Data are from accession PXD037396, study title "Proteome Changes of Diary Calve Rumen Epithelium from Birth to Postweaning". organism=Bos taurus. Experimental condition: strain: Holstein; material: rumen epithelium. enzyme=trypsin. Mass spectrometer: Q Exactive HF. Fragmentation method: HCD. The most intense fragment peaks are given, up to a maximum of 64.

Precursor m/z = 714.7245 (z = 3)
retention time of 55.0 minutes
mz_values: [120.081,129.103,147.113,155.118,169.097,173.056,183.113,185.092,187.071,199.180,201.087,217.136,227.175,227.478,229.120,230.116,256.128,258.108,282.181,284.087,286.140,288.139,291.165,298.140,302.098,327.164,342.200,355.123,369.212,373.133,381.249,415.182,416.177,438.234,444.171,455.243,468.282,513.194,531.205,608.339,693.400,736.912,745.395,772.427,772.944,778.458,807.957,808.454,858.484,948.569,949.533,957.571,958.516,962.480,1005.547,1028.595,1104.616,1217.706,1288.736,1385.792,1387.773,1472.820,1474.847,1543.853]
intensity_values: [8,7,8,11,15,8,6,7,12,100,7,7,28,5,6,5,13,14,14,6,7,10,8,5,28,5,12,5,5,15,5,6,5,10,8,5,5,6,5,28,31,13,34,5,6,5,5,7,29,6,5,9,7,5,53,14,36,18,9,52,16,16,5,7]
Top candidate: LLDGEAASPALVFLHGLFGSK (99%)
Elemental formula: C100H156N24O28
Monoisotopic mass: 2141.1521 Da
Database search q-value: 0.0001
Source protein: sn-1-specific diacylglycerol lipase ABHD11 (ABHD11, Q3SZ73)
Location: 47-67
Protein's organism: Bos taurus
Precursor neutral mass: 2141.152 Da
Order taken from the database: G4-E5, G16-L17, G19-S20
Peak assignments: 199.180: a2, 1005.547: y9, 1385.792: y13, 1104.616: y10, 745.395: y7, 693.400: y13²⁺, 858.484: y8, 608.339: y6, 227.175: b2, 302.098: internal-DGE, 1217.706: y11, 1472.820: y14, 373.133: internal-DGEA, 169.097: internal-PA, 282.181: internal-PAL, 258.108: internal-GEA, 256.128: internal-ASP, 736.912: y14²⁺, 187.071: internal-GE, 342.200: b3, 438.234: y4, 1288.736: y12, 173.056: internal-DG, 291.165: y3, 120.081: Imm-F, 147.113: y1, 1543.853: y15, 201.087: internal-EA, 129.103: y1-H2O, 808.454: y16²⁺ iso1, 286.140: internal-LDG, 185.092: internal-SP, 284.087: internal-DGE-H2O, 415.182: internal-LDGE, 327.164: internal-AASP, 772.427: y15²⁺, 381.249: internal-PALV, 807.957: y16²⁺, 369.212: internal-SPAL